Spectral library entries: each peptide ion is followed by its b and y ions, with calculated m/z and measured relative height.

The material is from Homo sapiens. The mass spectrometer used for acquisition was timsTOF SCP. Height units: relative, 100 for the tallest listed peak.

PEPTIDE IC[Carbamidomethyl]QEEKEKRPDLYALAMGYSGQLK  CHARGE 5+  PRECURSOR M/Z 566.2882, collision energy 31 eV
260.1969	74	y(2)
348.1898	69	y(6)²⁺
445.2769	58	y(4)
459.2053	19	b(7)²⁺
523.2527	47	b(8)²⁺
531.2231	23	b(4)
532.3090	57	y(5)
695.3723	27	y(6)
707.3432	59	b(11)²⁺
707.8736	73	y(13)²⁺
752.3937	100	y(7)
763.8852	44	b(12)²⁺
765.3871	62	y(14)²⁺
845.4169	50	b(13)²⁺
880.9354	35	b(14)²⁺
883.4342	50	y(8)
917.4033	33	b(7)
954.4713	33	y(9)
972.9960	19	b(16)²⁺
1213.6228	50	y(21)²⁺

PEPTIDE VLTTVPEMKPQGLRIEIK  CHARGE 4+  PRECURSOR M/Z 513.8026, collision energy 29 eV
213.1598	69	b(2)
260.1969	63	y(2)
591.3719	77	y(10)²⁺
656.8921	68	y(11)²⁺
658.4246	68	y(5)
721.4134	100	y(12)²⁺
769.9398	79	y(13)²⁺
819.4740	58	y(14)²⁺
828.5302	43	y(7)
920.5217	32	y(16)²⁺

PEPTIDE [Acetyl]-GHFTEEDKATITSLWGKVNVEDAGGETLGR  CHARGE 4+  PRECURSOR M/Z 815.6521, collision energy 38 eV
232.1404	89	y(2)
237.0982	44	b(2)
380.7010	77	y(8)²⁺
384.1666	52	b(3)
429.6669	65	b(7)²⁺
446.2722	32	y(4)
485.2143	60	b(4)
493.7143	57	b(8)²⁺
529.2329	72	b(9)²⁺
575.3148	50	y(5)
579.7567	66	b(10)²⁺
614.2569	53	b(5)
632.3362	50	y(6)
686.8226	82	b(12)²⁺
689.3577	83	y(7)
722.8732	55	y(14)²⁺
730.3386	97	b(13)²⁺
743.2995	20	b(6)
751.3839	17	y(15)²⁺
760.3948	57	y(8)
786.8807	26	b(14)²⁺
844.4235	39	y(16)²⁺
858.3264	45	b(7)
875.4218	51	y(9)
879.9203	100	b(15)²⁺
900.9656	44	y(17)²⁺
908.4310	57	b(16)²⁺
944.4816	54	y(18)²⁺
986.4214	23	b(8)
995.0054	30	y(19)²⁺
1004.4644	29	y(10)
1051.5475	53	y(20)²⁺
1057.4585	30	b(9)
1079.0342	40	b(19)²⁺
1250.6031	53	b(22)²⁺

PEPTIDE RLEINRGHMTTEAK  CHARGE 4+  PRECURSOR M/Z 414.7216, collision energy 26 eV
270.1924	64	b(2)
347.1925	100	y(3)
391.7352	89	b(6)²⁺
399.2350	71	b(3)
420.2459	66	b(7)²⁺
448.2402	74	y(4)
488.7754	57	b(8)²⁺
512.3191	77	b(4)
549.2878	42	y(5)
554.2957	74	b(9)²⁺
604.8195	34	b(10)²⁺
626.3621	10	b(5)
750.3854	37	y(13)²⁺
839.4846	39	b(7)

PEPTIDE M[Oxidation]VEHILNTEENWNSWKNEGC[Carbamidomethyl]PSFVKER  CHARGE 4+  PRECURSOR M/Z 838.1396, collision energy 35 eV
339.7003	100	y(5)²⁺
370.1940	55	b(6)²⁺
376.1537	92	b(3)
427.2155	65	b(7)²⁺
431.7427	63	y(7)²⁺
432.2565	82	y(3)
477.7393	85	b(8)²⁺
511.7580	74	y(8)²⁺
513.2126	69	b(4)
531.3250	55	y(4)
606.7819	80	b(10)²⁺
626.2966	9	b(5)
661.8115	99	y(11)²⁺
663.8033	85	b(11)²⁺
678.3933	66	y(5)
725.8590	34	y(12)²⁺
739.3807	84	b(6)
756.8430	50	b(12)²⁺
765.4254	82	y(6)
813.8645	50	b(13)²⁺
853.4236	33	b(7)
862.4147	44	y(14)²⁺
862.4781	47	y(7)
919.4362	48	y(15)²⁺
1014.4677	30	b(16)²⁺
1071.4891	24	b(17)²⁺
1083.5139	49	b(9)

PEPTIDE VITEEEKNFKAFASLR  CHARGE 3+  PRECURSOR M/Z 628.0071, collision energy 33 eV
213.1598	5	b(2)
297.1739	6	y(5)²⁺
314.2074	11	b(3)
332.6925	8	y(6)²⁺
375.2350	1	y(3)
396.7400	10	y(7)²⁺
443.2500	6	b(4)
446.2722	14	y(4)
470.2742	8	y(8)²⁺
472.2402	9	b(8)²⁺
527.2957	6	y(9)²⁺
572.2926	2	b(5)
591.3431	20	y(10)²⁺
593.3406	28	y(5)
645.3405	4	b(11)²⁺
655.8644	17	y(11)²⁺
664.3777	54	y(6)
701.3352	2	b(6)
720.3857	13	y(12)²⁺
754.3932	6	b(13)²⁺
784.9070	9	y(13)²⁺
792.4727	15	y(7)
829.4302	5	b(7)
835.4308	100	y(14)²⁺
891.9729	9	y(15)²⁺
939.5411	3	y(8)
943.4731	1	b(8)
1053.5840	9	y(9)
1090.5415	2	b(9)
1181.6790	6	y(10)
1310.7216	7	y(11)

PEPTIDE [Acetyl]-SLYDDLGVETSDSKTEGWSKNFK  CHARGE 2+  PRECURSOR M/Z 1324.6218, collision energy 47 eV
406.1973	65	b(3)
408.2242	65	y(3)
536.3191	69	y(4)
623.3511	51	y(5)
636.2512	100	b(5)
806.3567	57	b(7)
809.4304	18	y(6)
866.4519	49	y(7)
905.4251	50	b(8)
995.4945	95	y(8)

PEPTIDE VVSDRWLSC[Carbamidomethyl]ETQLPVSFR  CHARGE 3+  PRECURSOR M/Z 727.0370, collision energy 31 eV
303.1739	35	y(5)²⁺
322.1874	15	y(2)
409.2194	46	y(3)
474.2691	54	y(8)²⁺
508.2878	42	y(4)
557.3042	30	b(5)
605.3406	69	y(5)
616.7900	100	b(10)²⁺
618.8057	45	y(10)²⁺
667.3139	48	b(11)²⁺
718.4246	40	y(6)
718.8638	26	y(12)²⁺
731.3432	28	b(12)²⁺
743.3835	25	b(6)
787.8852	34	b(13)²⁺
846.4832	34	y(7)
856.4676	24	b(7)
889.9540	62	y(14)²⁺
943.4996	30	b(8)
947.5309	27	y(8)
990.9835	33	y(16)²⁺
1076.5735	27	y(9)
1103.5303	17	b(9)
1232.5729	28	b(10)

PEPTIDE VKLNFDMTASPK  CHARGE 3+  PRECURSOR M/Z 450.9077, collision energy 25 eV
244.1656	37	y(2)
301.6867	88	b(5)²⁺
331.1976	54	y(3)
402.2347	72	y(4)
455.2976	54	b(4)
503.2824	75	y(5)
602.3661	73	b(5)
626.3237	25	y(11)²⁺
634.3229	100	y(6)
717.3930	57	b(6)
749.3498	75	y(7)
848.4335	22	b(7)

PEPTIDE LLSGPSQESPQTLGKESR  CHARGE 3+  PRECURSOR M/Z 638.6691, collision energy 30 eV
227.1754	50	b(2)
262.1510	61	y(2)
314.2074	6	b(3)
345.2007	68	y(6)²⁺
371.2289	43	b(4)
391.1936	41	y(3)
508.2802	38	y(9)²⁺
519.2885	37	y(4)
551.7962	47	y(10)²⁺
555.3137	6	b(6)
576.3100	22	y(5)
616.3175	65	y(11)²⁺
680.3468	43	y(12)²⁺
689.3940	32	y(6)
723.8628	44	y(13)²⁺
772.3892	100	y(14)²⁺
790.4418	29	y(7)
800.8999	86	y(15)²⁺
844.4159	88	y(16)²⁺
899.4469	22	b(9)
900.9579	27	y(17)²⁺
918.5003	14	y(8)
1015.5531	34	y(9)
1102.5851	40	y(10)

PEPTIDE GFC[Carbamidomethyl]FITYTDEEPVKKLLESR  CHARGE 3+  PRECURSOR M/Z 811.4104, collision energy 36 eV
262.1510	59	y(2)
365.1278	81	b(3)
373.2320	60	y(6)²⁺
504.2776	60	y(4)
512.1962	54	b(4)
535.3400	80	y(9)²⁺
599.8613	68	y(10)²⁺
617.3617	51	y(5)
625.2803	40	b(5)
664.3826	71	y(11)²⁺
721.8961	100	y(12)²⁺
726.3279	74	b(6)
745.4567	41	y(6)
772.4199	56	y(13)²⁺
844.3873	9	b(14)²⁺
853.9516	39	y(14)²⁺
873.5516	39	y(7)
889.3913	9	b(7)
904.4755	75	y(15)²⁺
961.0175	48	y(16)²⁺
1034.5516	53	y(17)²⁺
1069.6729	21	y(9)

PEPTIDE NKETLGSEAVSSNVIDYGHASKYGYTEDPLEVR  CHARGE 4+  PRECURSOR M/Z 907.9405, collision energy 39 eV
274.1874	51	y(2)
372.1878	23	b(3)
473.2354	32	b(4)
516.3140	28	y(4)
561.2773	39	y(9)²⁺
586.3195	18	b(5)
613.3668	100	y(5)
643.3409	42	b(6)
728.3937	44	y(6)
730.3730	48	b(7)
822.9074	27	b(16)²⁺
857.4363	22	y(7)
859.4156	22	b(8)
930.4527	14	b(9)
958.4840	20	y(8)
1029.5211	44	b(10)
1050.4871	59	y(18)²⁺

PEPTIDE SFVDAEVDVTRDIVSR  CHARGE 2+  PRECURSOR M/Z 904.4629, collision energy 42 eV
235.1077	14	b(2)
334.1761	52	b(3)
361.2194	80	y(3)
449.2031	86	b(4)
474.3035	77	y(4)
589.3304	80	y(5)
649.2828	59	b(6)
748.3512	41	b(7)
863.3781	100	b(8)
945.5476	77	y(8)